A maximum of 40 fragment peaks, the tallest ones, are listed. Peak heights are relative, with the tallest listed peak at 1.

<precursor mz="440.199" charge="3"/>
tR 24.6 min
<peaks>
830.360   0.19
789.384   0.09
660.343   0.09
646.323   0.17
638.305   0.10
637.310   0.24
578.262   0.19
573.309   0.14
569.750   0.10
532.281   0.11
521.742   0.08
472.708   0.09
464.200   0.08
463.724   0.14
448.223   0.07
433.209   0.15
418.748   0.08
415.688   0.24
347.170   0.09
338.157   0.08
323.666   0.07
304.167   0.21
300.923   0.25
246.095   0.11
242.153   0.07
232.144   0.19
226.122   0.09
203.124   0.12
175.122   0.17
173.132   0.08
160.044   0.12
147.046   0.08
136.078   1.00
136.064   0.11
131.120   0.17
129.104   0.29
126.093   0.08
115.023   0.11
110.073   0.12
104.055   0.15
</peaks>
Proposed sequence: YNDHEQVEER
Confidence: 99%
Elemental formula: C54H79N17O22 | Matched intensity: 39% | Backbone bonds with an ion: 8 of 9 | From protein: Large ribosomal subunit assembly factor BipA (typA, A0A1D2L7H3) | Species: Brochothrix thermosphacta | Neutral mass: 1317.575 Da | Specificity: one end was not made by the enzyme | Stretches of unproven order: N2-D3
Assigned peaks:
immonium H: 110.07
immonium Y: 136.08
y_1: 175.12
y_2: 304.17
y_3: 433.21
y_7^2: 463.72
y_4: 532.28
y_9-NH3^2: 569.75
y_9^2: 578.26
y_5: 660.34
y_6: 789.38

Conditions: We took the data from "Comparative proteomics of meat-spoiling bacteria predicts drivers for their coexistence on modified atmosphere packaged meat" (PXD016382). Sample conditions: material: bacterial cells; medium: meat simulation medium; time: exponential growth phase. The digesting enzyme was trypsin. Tandem mass spectra were obtained on Q Exactive HF-X by means of HCD fragmentation.